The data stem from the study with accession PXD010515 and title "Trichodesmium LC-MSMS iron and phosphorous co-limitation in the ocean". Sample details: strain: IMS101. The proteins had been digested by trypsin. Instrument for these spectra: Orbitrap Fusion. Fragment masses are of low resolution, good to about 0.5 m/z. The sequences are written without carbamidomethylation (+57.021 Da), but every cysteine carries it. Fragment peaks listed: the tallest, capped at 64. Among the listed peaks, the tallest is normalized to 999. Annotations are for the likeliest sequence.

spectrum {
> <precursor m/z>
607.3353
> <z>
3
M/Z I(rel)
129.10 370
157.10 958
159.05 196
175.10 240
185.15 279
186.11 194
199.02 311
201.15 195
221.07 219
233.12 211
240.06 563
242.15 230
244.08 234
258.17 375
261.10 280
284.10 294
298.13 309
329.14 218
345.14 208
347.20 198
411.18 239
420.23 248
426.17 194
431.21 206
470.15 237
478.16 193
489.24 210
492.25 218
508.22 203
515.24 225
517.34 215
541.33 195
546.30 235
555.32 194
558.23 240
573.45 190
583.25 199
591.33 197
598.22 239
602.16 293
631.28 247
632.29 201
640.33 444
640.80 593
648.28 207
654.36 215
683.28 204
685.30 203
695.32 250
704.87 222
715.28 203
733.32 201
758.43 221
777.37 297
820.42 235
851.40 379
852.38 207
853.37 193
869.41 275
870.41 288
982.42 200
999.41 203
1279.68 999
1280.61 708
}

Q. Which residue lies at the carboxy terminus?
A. Lysine, written K.

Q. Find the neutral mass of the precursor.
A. Applying (m/z − 1.00728) × 3 yields 1818.984 Da.

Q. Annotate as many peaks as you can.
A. 284.10 (y2 +HK), 654.36 (y5 +LEQ), 869.41 (y7 +SQ), 982.42 (y8 +L), 185.15 (b2 +AI), 242.15 (b3 +G), 329.14 (b4 +S), 420.23 (b9^2+), 704.87 (b14^2+), 129.10 (y1-18), 851.40 (y7-18), 820.42 (b9-18), 157.10 (a2), 541.33 (b6 or y4), 631.28 (y11-18^2+ or b13-18^2+), 640.33 (y11^2+ or b13^2+), 1279.68 (y11 or b13)

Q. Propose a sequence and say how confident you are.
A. AIGSLVPEALSQLEQHK, 99%

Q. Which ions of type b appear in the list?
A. b2, b3, b4, b9 and b14.